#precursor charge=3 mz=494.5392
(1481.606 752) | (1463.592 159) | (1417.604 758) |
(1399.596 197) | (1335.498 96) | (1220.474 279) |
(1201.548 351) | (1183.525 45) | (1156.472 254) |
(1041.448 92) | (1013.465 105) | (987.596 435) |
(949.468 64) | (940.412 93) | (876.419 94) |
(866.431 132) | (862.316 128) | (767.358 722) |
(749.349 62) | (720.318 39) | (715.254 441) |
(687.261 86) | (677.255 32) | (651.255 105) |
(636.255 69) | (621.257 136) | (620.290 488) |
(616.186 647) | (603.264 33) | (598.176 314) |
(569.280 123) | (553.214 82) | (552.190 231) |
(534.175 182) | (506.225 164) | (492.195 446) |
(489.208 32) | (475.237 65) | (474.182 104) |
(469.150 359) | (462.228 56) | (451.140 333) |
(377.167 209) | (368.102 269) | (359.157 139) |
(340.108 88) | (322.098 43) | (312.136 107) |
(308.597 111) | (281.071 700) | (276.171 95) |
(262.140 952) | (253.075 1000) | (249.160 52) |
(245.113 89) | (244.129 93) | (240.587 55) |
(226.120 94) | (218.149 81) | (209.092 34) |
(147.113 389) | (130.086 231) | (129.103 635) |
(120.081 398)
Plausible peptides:
* C[Pyro-carbamidomethyl]HSTM[Oxidation]VFKDDDK, more likely than not, 75%
* something else, less likely, 25%
Neutral mass: 1480.596 Da
Annotation:
  120.081 imm. F
  129.103 y1-H2O
  130.086 y1-NH3
  147.113 y1
  244.129 y2-H2O
  245.113 y2-NH3
  253.075 a2
  262.140 y2
  276.171 internal FK
  281.071 b2
  308.597 b5++
  340.108 a3
  359.157 y3-H2O
  368.102 b3
  377.167 y3
  451.140 b4-H2O
  469.150 b4
  474.182 y4-H2O
  492.195 y4
  506.225 internal FKDD
  552.190 b5-CH4SO
  598.176 b5-H2O
  603.264 y5-NH3
  616.186 b5
  620.290 y5
  651.255 b6-CH4SO
  687.261 a6
  715.254 b6
  749.349 y6-H2O
  767.358 y6
  862.316 b7
  866.431 y7
  949.468 y8-CH4SO
  1013.465 y8
  1041.448 b9-CH4SO
  1156.472 b10-CH4SO
  1183.525 y10-H2O
  1201.548 y10
  1220.474 b10
  1335.498 b11
  1481.606 precursor

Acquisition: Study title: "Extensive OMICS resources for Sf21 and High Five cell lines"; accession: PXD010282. Species in the dataset: Spodoptera frugiperda and Trichoplusia ni. Sample details: strain: High Five; material: cells; extract: tryptic peptides, high pH reversed-phase prefractionated; method: MaxQuant Andromeda peak list, HCD FTMS. Digestion was done with trypsin. Charge deconvolution was applied to those fragments whose charge was readable.